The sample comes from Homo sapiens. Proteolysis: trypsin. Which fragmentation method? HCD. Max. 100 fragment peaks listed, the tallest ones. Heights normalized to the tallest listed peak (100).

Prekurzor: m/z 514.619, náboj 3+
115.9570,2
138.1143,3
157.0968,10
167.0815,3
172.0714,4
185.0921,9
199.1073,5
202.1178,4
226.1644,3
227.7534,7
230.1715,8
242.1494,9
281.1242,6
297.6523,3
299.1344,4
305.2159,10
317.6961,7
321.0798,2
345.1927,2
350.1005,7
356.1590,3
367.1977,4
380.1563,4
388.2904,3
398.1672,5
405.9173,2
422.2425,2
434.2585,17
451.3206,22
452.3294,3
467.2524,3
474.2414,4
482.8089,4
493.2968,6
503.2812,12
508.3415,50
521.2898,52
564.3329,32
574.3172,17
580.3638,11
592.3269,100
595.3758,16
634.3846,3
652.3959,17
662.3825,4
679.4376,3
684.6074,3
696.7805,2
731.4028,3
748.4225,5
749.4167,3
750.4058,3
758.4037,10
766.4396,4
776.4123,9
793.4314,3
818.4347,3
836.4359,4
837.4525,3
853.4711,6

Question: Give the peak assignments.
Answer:
451.3206	y1 +K(tmtpro)
226.1644	y1²⁺
508.3415	y2 +G
595.3758	y3 +S
652.3959	y4 +G
766.4396	y5 +N
853.4711	y6 +S
434.2585	b1 +(tmtpro)-E
521.2898	b2 +S
592.3269	b3 +A
776.4123	b5 +PS
634.3846	y4-H2O
317.6961	y4-H2O²⁺
748.4225	y5-H2O
749.4167	y5-NH3
467.2524	y7-NH3²⁺
503.2812	b2-H2O
574.3172	b3-H2O
758.4037	b5-H2O
493.2968	a2
564.3329	a3
157.0968	int(PS-CO)
167.0815	int(PS-H2O)
172.0714	int(NG)
185.0921	int(PS)
281.1242	int(PSN-H2O)
299.1344	int(PSN)
356.1590	int(PSNG)
305.2159	intact tag

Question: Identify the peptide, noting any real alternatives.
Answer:
  (tmtpro)-ESAPSNGSGK(tmtpro), probability 99%

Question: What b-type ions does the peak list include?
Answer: b1, b2, b3 and b5.

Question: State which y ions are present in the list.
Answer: y1, y2, y3, y4, y5 and y6.

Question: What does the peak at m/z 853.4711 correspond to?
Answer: The signal at m/z 853.4711 corresponds to y6, namely the last 6 residues (SNGSGK), charge 1+.

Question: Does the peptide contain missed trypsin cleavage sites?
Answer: None were missed.